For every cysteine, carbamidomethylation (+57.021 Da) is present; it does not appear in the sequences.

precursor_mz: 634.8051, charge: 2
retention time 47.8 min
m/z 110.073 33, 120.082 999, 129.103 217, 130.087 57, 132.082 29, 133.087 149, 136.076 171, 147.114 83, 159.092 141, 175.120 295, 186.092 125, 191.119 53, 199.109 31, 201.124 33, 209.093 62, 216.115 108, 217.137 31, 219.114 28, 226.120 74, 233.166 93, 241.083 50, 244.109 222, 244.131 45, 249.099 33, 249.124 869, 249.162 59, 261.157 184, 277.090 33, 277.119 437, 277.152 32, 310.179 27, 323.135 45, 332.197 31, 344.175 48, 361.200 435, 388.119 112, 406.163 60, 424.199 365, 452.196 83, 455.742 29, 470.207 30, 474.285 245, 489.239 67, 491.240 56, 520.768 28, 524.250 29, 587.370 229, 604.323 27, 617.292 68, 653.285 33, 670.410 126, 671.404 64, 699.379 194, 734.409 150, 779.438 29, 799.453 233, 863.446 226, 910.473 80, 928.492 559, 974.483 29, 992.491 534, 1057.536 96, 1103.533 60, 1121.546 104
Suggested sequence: FEEEM[Oxidation]LLWR [0.99]
Molecular formula: C58H85N13O17S
Theoretical neutral mass: 1267.5907 Da
Precursor error: +3.9 ppm
Intensity explained: 63%
Backbone bonds with an ion: 8 of 8
From protein: 1-aminocyclopropane-1-carboxylate synthase-like protein 1 (ACCS, Q96QU6)
Precursor neutral mass: 1267.596 Da
Annotation: 120.08 immonium F | 159.09 immonium W | 175.12 y1 | 249.12 a2 | 277.12 b2 | 344.18 y2-NH3 | 361.20 y2 | 406.16 b3 | 474.29 y3 | 587.37 y4 | 670.41 y5-CH4SO | 734.41 y5 | 799.45 y6-CH4SO | 863.45 y6 | 928.49 y7-CH4SO | 974.48 y7-H2O | 992.49 y7 | 1057.54 y8-CH4SO | 1103.53 y8-H2O | 1121.55 y8

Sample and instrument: The specimen is from Homo sapiens. Peptides were fragmented with HCD.